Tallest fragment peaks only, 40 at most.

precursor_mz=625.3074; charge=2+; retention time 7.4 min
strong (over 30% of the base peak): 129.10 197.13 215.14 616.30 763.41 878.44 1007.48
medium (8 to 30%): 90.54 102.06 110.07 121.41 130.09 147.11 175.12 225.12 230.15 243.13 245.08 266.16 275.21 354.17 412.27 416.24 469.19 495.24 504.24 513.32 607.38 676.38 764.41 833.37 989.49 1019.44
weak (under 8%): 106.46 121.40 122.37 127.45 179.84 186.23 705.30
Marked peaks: 102.06 is a_1, 110.07 is imm. H, 129.10 is y_1-H2O, 130.09 is y_1-NH3, 147.11 is y_1, 215.14 is a_2, 225.12 is b_2-H2O, 243.13 is b_2, 245.08 is int. ED, 266.16 is int. HK, 275.21 is y_2, 354.17 is b_3-H2O, 412.27 is y_3, 469.19 is b_4-H2O, 495.24 is y_8-H2O++, 504.24 is y_8++, 513.32 is y_4, 616.30 is precursor-H2O++, 676.38 is y_5, 763.41 is y_6, 878.44 is y_7, 1007.48 is y_8
Putative IDs:
* EIEDSYTHKK (prob. 99%)
Mods: none | Elemental formula: C54H84N14O20 | Calculated mass: 1248.5986 Da | Precursor mass error: +1.3 ppm | Explained intensity: 71% | Bonds covered: 8 of 9 | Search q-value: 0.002 | Observed mass: 1248.600 Da

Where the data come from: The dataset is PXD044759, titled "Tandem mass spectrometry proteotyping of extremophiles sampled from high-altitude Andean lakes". Environmental isolates cultivated from high-altitude Andean lakes were identified by tandem mass spectrometry proteotyping and compared with 16S rRNA gene sequencing. This dataset holds the shotgun proteome of isolate SS13, a potential new genus related to Chromatiaceae/Alteromonadaceae, searched against a Rheinheimera pan-proteome and its own genome-derived database. Enzyme: trypsin. MS/MS acquired on Q Exactive HF.